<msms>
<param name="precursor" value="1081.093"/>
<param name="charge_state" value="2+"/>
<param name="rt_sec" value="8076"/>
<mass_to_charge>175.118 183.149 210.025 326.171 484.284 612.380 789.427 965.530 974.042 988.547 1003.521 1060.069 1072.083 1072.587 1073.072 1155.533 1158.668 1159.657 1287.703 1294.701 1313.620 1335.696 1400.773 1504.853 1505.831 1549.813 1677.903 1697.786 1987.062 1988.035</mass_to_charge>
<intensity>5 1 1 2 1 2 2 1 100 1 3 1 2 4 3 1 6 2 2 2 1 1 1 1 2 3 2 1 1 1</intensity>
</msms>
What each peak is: 175.12 is y1 +R; 612.38 is y6; 988.55 is y9 +YNV; 1158.67 is y11 +GI; 1287.70 is y12 +E; 1400.77 is y13 +L; 1677.90 is y15 +NY; 974.04 is y17^2+ +LR; 484.28 is b4; 1003.52 is b8; 1549.81 is b13; 1987.06 is b18; 965.53 is y17-17^2+; 1072.08 is p-18^2+; 1072.59 is p-17^2+
Hits: {"VDLRNYLEGIYNVPVAAVR": "90%"}
Chemical formula: C98H157N27O28
Calculated monoisotopic mass: 2160.1691 Da
Protein's organism: Homo sapiens
Order not shown by the fragments: V1-D2, L3-R4, N5-Y6, G9-I10, Y11-V13, P14-V18

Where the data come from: Species listed for the study: Homo sapiens and Mus musculus. Digestion of the proteins employed trypsin. MS instrument: Q Exactive.